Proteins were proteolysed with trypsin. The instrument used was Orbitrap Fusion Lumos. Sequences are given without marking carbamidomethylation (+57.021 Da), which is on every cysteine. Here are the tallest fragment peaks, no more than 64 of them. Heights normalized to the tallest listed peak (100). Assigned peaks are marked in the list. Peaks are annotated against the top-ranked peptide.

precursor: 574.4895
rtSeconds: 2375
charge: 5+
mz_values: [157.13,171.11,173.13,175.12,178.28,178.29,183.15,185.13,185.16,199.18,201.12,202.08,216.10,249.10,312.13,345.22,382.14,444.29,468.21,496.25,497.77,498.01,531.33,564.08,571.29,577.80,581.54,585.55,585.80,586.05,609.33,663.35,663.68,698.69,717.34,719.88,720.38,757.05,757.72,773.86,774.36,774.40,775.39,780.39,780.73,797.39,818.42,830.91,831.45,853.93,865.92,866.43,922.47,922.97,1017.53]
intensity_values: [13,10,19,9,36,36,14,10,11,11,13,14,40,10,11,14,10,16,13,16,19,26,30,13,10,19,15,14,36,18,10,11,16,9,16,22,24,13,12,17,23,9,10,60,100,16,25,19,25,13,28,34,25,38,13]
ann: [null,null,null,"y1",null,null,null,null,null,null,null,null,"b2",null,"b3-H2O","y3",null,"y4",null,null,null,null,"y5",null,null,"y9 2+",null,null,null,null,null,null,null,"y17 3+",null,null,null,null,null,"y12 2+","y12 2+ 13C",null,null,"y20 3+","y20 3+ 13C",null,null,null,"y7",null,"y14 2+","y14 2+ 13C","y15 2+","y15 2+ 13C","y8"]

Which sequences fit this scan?
TNNSIASSHILALNYDHWHYSVVAR
Confidence: very strong, 99%

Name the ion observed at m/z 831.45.
At m/z 831.45 the ion is y7, which denotes the last 7 residues (HYSVVAR), charge 1+.